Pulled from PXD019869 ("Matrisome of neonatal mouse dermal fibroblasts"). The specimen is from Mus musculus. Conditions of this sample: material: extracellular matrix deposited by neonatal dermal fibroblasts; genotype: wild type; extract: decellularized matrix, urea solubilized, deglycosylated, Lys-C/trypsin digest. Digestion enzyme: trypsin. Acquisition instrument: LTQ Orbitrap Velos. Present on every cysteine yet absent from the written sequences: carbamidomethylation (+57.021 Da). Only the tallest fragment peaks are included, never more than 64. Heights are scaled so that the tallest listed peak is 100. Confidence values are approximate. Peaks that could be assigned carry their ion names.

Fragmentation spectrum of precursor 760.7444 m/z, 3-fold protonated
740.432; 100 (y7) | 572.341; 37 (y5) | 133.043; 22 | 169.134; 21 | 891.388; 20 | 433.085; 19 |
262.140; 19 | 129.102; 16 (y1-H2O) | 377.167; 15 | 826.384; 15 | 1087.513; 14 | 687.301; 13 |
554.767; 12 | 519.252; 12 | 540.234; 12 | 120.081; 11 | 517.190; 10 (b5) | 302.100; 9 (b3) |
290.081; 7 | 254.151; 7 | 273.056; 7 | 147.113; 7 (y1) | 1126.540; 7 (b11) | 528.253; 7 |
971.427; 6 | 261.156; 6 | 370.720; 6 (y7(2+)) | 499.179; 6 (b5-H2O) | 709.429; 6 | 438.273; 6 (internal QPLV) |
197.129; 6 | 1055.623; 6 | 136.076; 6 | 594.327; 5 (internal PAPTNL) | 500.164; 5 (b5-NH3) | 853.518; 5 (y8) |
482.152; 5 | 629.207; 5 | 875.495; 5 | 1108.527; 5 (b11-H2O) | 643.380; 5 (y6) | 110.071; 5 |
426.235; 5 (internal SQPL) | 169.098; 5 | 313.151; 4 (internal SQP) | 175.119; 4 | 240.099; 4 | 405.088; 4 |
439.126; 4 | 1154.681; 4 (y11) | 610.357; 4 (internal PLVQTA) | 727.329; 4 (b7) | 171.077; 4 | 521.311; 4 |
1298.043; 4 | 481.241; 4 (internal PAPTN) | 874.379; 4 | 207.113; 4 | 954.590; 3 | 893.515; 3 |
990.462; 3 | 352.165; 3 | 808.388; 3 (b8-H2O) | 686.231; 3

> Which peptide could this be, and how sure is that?
N[+0.9840]GESQPLVQTAVTTIPAPTNLK
P(correct): 0.95

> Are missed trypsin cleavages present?
None were missed.

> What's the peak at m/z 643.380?
m/z: 643.380 | Ion: y6 | Description: the last 6 residues (APTNLK), charge 1+

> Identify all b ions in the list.
b3, b5, b7 and b11.